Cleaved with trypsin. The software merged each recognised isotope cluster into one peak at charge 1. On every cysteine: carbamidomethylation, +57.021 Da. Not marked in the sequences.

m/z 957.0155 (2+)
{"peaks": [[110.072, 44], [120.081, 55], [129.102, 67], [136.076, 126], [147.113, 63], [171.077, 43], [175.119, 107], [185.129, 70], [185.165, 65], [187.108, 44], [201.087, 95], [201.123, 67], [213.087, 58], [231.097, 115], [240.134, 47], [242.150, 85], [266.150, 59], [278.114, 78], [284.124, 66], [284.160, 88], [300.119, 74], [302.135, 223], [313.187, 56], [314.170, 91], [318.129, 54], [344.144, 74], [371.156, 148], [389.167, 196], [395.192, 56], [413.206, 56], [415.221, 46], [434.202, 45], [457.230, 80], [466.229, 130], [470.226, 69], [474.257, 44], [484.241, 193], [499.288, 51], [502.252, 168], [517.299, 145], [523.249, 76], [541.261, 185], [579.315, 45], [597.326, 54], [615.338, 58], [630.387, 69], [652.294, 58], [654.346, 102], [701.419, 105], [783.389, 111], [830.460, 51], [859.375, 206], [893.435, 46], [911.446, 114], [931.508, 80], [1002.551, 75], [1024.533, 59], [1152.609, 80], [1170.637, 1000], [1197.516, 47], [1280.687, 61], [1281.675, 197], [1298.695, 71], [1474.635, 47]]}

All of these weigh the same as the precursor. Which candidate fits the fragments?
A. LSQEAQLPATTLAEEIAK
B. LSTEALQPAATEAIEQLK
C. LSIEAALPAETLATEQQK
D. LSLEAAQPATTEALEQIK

B, that is, LSTEALQPAATEAIEQLK.

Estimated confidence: 99%
What each peak is:
y1	147.113
y4	517.299
y5	630.387
y6	701.419
y7	830.460
y8	931.508
y9	1002.551
y11	1170.637
y12	1298.695
b2	201.123
b5	502.252
b6	615.338
y1-H2O	129.102
y4-H2O	499.288
y12-H2O	1280.687
y12-NH3	1281.675
b3-H2O	284.160
b4-H2O	413.206
b5-H2O	484.241
b6-H2O	597.326
a5	474.257
AL internal	185.129
EA internal	201.087
TE-H2O internal	213.087
TE internal	231.097
PAA internal	240.134
LQ internal	242.150
TEA-H2O internal	284.124
STE-H2O internal	300.119
TEA internal	302.135
ALQ internal	313.187
EAL internal	314.170
STE internal	318.129
STEA internal	389.167
TEAL internal	415.221
PAATE internal	470.226
PAATEA internal	541.261